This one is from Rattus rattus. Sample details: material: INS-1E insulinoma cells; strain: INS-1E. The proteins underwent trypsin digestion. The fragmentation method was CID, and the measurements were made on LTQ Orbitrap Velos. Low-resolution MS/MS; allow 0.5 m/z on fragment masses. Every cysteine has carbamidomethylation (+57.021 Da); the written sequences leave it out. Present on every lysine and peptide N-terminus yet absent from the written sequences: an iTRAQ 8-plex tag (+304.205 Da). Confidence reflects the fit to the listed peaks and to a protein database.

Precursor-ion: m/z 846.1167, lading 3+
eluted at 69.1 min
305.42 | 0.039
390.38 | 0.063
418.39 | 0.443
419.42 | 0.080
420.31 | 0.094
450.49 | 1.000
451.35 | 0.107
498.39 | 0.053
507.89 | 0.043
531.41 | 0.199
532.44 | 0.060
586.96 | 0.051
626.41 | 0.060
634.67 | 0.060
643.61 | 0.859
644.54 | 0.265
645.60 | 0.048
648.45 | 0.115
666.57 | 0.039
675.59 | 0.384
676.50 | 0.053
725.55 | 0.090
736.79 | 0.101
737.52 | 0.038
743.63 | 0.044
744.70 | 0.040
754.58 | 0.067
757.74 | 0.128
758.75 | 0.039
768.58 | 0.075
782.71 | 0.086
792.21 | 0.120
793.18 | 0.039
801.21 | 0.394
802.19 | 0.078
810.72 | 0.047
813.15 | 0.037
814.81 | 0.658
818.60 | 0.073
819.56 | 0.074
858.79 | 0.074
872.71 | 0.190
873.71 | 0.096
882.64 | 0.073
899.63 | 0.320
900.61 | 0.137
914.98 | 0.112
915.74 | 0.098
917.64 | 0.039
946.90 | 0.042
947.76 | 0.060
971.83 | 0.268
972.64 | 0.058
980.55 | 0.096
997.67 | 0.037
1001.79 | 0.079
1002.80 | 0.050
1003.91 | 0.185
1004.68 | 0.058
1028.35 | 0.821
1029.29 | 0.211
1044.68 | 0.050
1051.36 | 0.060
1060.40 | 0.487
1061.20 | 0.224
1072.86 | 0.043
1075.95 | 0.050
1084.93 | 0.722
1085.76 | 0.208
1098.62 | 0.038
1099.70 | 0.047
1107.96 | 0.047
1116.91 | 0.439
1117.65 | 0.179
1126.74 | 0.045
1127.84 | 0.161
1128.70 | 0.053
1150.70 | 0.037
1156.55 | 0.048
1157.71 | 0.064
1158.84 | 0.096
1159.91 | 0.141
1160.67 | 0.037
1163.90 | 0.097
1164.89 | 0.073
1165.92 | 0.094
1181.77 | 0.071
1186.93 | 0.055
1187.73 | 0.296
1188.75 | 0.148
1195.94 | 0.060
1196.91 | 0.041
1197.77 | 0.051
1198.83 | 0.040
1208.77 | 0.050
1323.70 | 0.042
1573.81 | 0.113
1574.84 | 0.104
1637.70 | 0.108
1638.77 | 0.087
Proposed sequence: IIILDEADSM[Oxidation]TDGAQQALRR [confident, 99%]
Share of listed intensity explained: 40% | Cleavages seen: 11 of 19 | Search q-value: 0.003 | Observed mass: 2535.328 Da | Order not shown by the fragments: S9-T11, G13-Q15, Q16-R19
Ion assignments: 390.38 = a1 | 418.39 = b1 | 419.42 = b1 13C | 450.49 = y8²⁺ | 498.39 = y4-NH3 | 507.89 = y9²⁺ | 531.41 = b2 | 532.44 = b2 13C | 643.61 = y5 | 675.59 = y12²⁺ | 754.58 = y6-NH3 | 757.74 = b4 | 758.75 = b4 13C | 768.58 = y14²⁺ | 819.56 = b12²⁺ | 872.71 = b5 | 873.71 = b5 13C | 899.63 = y8 | 900.61 = y8 13C | 997.67 = y9-NH3 | 1001.79 = b6 | 1002.80 = b6 13C | 1003.91 = y18²⁺ | 1060.40 = y19²⁺ | 1072.86 = b7 | 1098.62 = y10-NH3 | 1181.77 = b19²⁺ | 1187.73 = b8 | 1188.75 = b8 13C